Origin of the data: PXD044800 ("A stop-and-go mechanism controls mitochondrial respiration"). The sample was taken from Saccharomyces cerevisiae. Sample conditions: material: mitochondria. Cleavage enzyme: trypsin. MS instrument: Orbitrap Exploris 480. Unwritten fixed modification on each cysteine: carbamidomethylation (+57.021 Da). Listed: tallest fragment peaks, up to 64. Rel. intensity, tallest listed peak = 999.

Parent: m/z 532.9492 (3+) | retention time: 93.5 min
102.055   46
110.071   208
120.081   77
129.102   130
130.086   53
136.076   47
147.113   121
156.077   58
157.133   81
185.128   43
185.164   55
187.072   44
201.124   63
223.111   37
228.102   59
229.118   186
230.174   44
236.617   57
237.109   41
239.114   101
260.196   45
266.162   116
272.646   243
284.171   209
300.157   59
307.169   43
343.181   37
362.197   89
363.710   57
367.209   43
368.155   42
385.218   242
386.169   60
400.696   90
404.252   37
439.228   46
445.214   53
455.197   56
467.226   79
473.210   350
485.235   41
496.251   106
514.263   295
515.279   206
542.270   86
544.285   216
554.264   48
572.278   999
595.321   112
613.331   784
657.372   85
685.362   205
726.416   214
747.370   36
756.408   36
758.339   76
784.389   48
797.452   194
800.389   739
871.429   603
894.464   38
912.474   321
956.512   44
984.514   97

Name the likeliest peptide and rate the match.
DRNSVIDAIVETHK (very high)

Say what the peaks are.
102.055 [imm(E)], 110.071 [imm(H)], 129.102 [y1-H2O], 130.086 [y1-NH3], 147.113 [y1], 157.133 [AI-CO internal], 185.128 [AI internal], 187.072 [DA internal], 201.124 [ID-CO internal], 228.102 [b4-H2O++], 229.118 [ID internal], 237.109 [b4++], 239.114 [TH internal], 266.162 [y2-H2O], 284.171 [y2], 300.157 [IDA internal], 307.169 [y5++], 343.181 [b6++], 363.710 [y6++], 367.209 [y3-H2O], 368.155 [ETH internal], 385.218 [y3], 400.696 [b7++], 445.214 [a4], 455.197 [b4-H2O], 467.226 [VETH internal], 473.210 [b4], 496.251 [y4-H2O], 514.263 [y4], 544.285 [a5], 554.264 [b5-H2O], 572.278 [b5], 595.321 [y5-H2O], 613.331 [y5], 657.372 [a6], 685.362 [b6], 726.416 [y6], 797.452 [y7], 800.389 [b7], 871.429 [b8], 894.464 [y8-H2O], 912.474 [y8], 956.512 [a9], 984.514 [b9]